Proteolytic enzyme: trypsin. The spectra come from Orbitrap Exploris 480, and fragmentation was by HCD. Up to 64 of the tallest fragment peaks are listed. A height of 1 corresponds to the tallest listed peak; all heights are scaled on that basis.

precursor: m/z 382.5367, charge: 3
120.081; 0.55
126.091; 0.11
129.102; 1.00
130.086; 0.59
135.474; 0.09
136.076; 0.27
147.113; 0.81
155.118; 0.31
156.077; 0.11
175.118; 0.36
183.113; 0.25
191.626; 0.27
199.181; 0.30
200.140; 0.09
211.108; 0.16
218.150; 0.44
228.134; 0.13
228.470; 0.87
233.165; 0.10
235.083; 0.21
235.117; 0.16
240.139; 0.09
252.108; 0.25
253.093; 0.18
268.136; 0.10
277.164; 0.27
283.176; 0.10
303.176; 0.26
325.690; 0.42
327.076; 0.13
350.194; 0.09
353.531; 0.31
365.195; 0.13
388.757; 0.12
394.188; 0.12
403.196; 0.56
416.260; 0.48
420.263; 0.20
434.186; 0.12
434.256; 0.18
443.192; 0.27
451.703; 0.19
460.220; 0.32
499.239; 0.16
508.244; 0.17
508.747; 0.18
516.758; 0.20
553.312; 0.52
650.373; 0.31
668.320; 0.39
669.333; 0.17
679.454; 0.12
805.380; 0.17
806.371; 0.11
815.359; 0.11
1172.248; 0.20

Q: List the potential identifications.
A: ILNHDTSFAK (firm)

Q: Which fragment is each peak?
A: 120.08 immonium F | 129.10 y1-H2O | 130.09 y1-NH3 | 147.11 y1 | 183.11 y3^2+ | 199.18 a2 | 200.14 y2-H2O | 218.15 y2 | 365.20 int(LNH) | 394.19 y7-H2O^2+ | 403.20 y7^2+ | 451.70 y8-NH3^2+ | 460.22 y8^2+ | 508.24 y9-NH3^2+ | 508.75 y9-NH3^2+ isotope | 516.76 y9^2+ | 668.32 y6 | 805.38 y7

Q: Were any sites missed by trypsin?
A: No missed sites.

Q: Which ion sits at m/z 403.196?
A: That peak, m/z 403.196, is y7^2+: the last 7 residues (HDTSFAK), charge 2+.

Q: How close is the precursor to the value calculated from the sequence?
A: The theoretical value, m/z 382.5365, yields a relative error of +0.5 ppm.

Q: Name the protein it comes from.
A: Serine/threonine-protein kinase Nek2 (NEK2, P51955), residues 165 to 174.